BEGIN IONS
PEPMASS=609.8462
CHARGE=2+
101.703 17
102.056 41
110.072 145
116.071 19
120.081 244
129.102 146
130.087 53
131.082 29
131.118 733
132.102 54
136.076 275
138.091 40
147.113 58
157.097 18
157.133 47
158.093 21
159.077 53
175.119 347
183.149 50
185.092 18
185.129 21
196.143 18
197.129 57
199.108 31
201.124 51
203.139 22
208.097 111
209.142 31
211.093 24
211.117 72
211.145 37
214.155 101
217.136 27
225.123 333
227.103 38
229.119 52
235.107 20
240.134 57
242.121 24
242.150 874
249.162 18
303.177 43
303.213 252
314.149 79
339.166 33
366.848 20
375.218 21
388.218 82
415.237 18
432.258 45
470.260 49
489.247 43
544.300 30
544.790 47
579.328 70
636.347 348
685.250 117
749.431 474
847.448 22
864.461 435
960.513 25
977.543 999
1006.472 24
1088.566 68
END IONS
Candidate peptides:
  LQLDLGFEKR: 0.99
Calculated mass: 1217.6768 Da
Mass error: +0.8 ppm
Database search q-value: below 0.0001
Source protein: Methionine--tRNA ligase (metG, P37465)
Taxon: Bacillus subtilis
Order taken from the database: L1-Q2
Annotation: 175.12 [y(1)]; 303.21 [y(2)]; 432.26 [y(3)]; 579.33 [y(4)]; 636.35 [y(5)]; 749.43 [y(6)]; 375.22 [y(6)++]; 864.46 [y(7)]; 977.54 [y(8)]; 242.15 [b(2)]; 470.26 [b(4)]; 158.09 [y(1)-NH3]; 960.51 [y(8)-NH3]; 1088.57 [y(9)-NH3]; 544.30 [y(9)-H2O++]; 544.79 [y(9)-NH3++]; 225.12 [b(2)-NH3]; 214.16 [a(2)]; 201.12 [internal LD-CO]; 229.12 [internal LD]; 102.06 [Imm-E]; 120.08 [Imm-F]

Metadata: Species of origin: Bacillus subtilis subsp. subtilis str. 168. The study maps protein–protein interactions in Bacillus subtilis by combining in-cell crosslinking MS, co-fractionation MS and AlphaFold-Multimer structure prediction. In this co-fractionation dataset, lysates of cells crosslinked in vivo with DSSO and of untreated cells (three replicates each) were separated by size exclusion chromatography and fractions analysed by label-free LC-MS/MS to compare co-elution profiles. Recorded for this sample: strain: 168. Cleavage enzyme: trypsin. Run on Q Exactive.